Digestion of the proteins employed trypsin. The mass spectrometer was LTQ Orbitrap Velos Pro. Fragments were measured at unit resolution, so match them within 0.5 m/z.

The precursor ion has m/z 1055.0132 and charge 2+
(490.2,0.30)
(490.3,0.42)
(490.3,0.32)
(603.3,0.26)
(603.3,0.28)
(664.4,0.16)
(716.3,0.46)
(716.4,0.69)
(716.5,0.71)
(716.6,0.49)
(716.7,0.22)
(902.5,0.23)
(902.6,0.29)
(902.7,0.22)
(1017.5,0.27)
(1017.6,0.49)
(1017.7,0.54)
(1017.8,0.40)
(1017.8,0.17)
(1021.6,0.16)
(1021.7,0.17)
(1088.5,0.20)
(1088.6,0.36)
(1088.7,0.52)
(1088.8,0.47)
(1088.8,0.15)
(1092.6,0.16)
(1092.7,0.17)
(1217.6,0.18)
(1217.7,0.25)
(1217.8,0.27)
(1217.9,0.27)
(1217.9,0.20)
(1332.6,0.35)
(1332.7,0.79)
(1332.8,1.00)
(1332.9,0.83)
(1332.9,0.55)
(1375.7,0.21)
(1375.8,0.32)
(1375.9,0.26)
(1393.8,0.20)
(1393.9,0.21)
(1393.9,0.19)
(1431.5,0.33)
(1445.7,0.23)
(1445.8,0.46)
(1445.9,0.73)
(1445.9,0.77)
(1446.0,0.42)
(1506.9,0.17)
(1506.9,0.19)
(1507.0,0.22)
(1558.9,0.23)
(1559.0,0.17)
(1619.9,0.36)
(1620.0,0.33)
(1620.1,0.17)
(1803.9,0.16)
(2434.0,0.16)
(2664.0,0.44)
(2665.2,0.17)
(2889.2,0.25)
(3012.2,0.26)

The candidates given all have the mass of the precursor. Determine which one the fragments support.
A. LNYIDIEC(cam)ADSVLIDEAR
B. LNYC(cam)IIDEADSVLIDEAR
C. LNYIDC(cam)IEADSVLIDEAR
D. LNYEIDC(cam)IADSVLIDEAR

Option B: LNYC(cam)IIDEADSVLIDEAR. Matches (b and y ions) = 11 for A, 16 for B, 12 for C and 11 for D.

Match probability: 0.99
Peak annotations: y4+ = 490.3, y5+ = 603.3, b5+ = 664.4, y6+ = 716.5, y8+ = 902.6, y9+ = 1017.7, b8+ = 1021.7, y10+ = 1088.7, b9+ = 1092.7, y11+ = 1217.8, y12+ = 1332.8, b12-H2O+ = 1375.8, b12+ = 1393.9, y13+ = 1445.9, b13+ = 1507.0, y14+ = 1558.9, b14+ = 1619.9